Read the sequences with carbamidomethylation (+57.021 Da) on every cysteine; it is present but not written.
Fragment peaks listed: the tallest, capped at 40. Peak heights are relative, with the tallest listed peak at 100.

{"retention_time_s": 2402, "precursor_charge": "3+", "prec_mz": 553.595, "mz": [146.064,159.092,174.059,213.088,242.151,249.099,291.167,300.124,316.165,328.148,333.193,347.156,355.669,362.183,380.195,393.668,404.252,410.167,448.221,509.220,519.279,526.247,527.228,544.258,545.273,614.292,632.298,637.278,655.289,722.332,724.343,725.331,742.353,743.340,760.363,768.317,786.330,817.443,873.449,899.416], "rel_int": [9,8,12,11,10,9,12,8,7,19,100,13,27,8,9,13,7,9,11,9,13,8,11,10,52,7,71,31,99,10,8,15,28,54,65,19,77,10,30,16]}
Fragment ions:
159.092 → W immonium
213.088 → int(PD)
242.151 → int(LQ)
249.099 → b2-H2O
316.165 → y2-NH3
328.148 → b5²⁺
333.193 → y2
362.183 → b3-H2O
380.195 → b3
393.668 → b6²⁺
448.221 → y3
509.220 → b4-H2O
526.247 → int(HIM(ox)Q)
527.228 → b4
545.273 → y4
614.292 → y5-H2O
637.278 → b5-H2O
655.289 → b5
722.332 → b6-CH4SO
742.353 → y6-H2O
743.340 → y6-NH3
760.363 → y6
768.317 → b6-H2O
786.330 → b6
873.449 → y7
899.416 → b7
Candidates:
  EHIM(ox)QMLQSPDWK (very high, 99%)
PTMs: oxidation on M4
Formula: C72H111N19O22S2
Calculated monoisotopic mass: 1657.7592 Da
Bonds covered: 8 of 12
Protein: Ran-binding protein 6 (RANBP6, O60518)
Position in protein: 369-381
Organism: Homo sapiens
Stretches of unproven order: E1-I3, Q8-S9, W12-K13

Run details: Source species: Homo sapiens. Proteolysis was carried out with trypsin. Fragmentation = HCD.